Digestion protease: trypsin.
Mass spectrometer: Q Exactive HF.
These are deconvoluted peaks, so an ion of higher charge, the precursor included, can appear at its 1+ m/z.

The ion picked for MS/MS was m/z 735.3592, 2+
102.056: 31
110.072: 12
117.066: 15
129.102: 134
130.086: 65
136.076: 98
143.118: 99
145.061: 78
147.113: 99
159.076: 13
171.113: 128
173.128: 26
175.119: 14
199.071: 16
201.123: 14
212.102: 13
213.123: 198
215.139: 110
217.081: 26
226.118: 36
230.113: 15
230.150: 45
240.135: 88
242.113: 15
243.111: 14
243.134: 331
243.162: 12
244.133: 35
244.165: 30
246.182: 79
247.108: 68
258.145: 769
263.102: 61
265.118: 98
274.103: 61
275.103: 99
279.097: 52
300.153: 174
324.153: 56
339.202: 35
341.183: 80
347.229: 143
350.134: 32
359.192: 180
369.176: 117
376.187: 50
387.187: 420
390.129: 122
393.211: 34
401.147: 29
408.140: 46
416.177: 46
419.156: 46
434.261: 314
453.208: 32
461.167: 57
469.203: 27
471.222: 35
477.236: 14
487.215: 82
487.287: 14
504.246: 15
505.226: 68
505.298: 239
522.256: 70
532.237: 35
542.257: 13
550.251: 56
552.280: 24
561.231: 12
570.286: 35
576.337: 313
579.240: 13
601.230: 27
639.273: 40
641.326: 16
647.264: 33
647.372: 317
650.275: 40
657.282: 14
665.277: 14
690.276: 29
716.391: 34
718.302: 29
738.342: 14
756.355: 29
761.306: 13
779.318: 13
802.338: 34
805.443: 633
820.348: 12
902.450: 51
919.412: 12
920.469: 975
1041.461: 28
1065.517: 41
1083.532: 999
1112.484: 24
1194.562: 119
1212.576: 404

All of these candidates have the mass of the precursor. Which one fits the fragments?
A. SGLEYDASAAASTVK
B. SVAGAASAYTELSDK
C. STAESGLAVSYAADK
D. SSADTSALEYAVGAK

Answer: A
How many b and y ions match? 16 for A, 3 for B, 2 for C and 1 for D.

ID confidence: very high
Peak identities: immonium E at 102.056; a2 at 117.066; y1-18 at 129.102; y1-17 at 130.086; immonium Y at 136.076; internal GL-28 at 143.118; b2 at 145.061; y1 at 147.113; internal AS at 159.076; internal GL at 171.113; internal TV-28 at 173.128; internal TV at 201.123; internal ASA-18 at 212.102; internal LE-28 at 215.139; internal ASA at 230.113; a3 at 230.150; b3-18 at 240.135; internal LE at 243.134; y2 at 246.182; b3 at 258.145; internal DAS at 274.103; internal YD at 279.097; internal GLE at 300.153; y3 at 347.229; internal YDA at 350.134; y8-17^2 at 359.192; b4-18 at 369.176; b4 at 387.187; internal EYD-18 at 390.129; internal EYD at 408.140; y4 at 434.261; y5-18 at 487.287; y5 at 505.298; a5 at 522.256; b5-18 at 532.237; b5 at 550.251; y6 at 576.337; b6-18 at 647.264; y7 at 647.372; b6 at 665.277; y8-18 at 716.391; b7-18 at 718.302; y9 at 805.443; y10-18 at 902.450; y10 at 920.469; y11-18 at 1065.517; y11 at 1083.532; y12-18 at 1194.562; y12 at 1212.576